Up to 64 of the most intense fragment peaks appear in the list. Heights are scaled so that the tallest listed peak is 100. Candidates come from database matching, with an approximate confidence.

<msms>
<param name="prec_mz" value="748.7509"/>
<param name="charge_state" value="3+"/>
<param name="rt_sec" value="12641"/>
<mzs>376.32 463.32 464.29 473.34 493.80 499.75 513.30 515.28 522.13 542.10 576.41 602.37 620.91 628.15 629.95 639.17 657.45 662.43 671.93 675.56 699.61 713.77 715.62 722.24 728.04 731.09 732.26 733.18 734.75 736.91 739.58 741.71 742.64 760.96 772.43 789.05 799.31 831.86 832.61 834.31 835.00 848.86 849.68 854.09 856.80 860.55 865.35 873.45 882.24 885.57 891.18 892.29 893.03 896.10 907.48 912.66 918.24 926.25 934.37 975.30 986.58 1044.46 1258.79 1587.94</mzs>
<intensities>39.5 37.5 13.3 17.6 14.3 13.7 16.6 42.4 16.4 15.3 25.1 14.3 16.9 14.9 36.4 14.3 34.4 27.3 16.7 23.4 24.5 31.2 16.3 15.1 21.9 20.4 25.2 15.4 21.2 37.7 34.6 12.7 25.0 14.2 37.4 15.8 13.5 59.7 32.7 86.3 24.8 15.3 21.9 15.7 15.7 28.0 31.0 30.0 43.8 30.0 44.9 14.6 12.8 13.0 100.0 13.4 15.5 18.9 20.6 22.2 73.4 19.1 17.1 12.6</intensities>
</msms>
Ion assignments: 376.32 is y1 +K[+229.1629] | 513.30 is y2 +H | 657.45 is y4 +GS | 772.43 is y5 +D | 885.57 is y6 +I | 1258.79 is y9 +PYL | 629.95 is y9^2 | 865.35 is y13^2 | 515.28 is b3 +[+229.1629]-GLD | 662.43 is b4 +F | 873.45 is b6 +PN | 986.58 is b7 +L | 736.91 is b11^2 | 1587.94 is b12 +D | 620.91 is y9-18^2 | 728.04 is b11-18^2 | 926.25 is b15-18^2
Peptide call: [+229.1629]-GLDFPNLPYLIDGSHK[+229.1629], almost certain
PTMs: a TMT 6/10/11-plex tag on the N-terminus and a TMT 6/10/11-plex tag on K16
Calculated mass: 2243.2356 Da
Error: -2.1 ppm
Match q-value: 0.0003
Measured neutral mass: 2243.231 Da

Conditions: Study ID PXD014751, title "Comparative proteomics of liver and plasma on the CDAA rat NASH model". The biological material was derived from Rattus norvegicus. Experimental condition: strain: Han Wistar (RjHan:WI); time: 12 weeks on diet; diet: CDAA and CSAA animals mixed in one TMT plex. The digest was prepared with trypsin. Precursors were fragmented using CID; instrument: Orbitrap Fusion Lumos. Fragment tolerance: 0.5 m/z.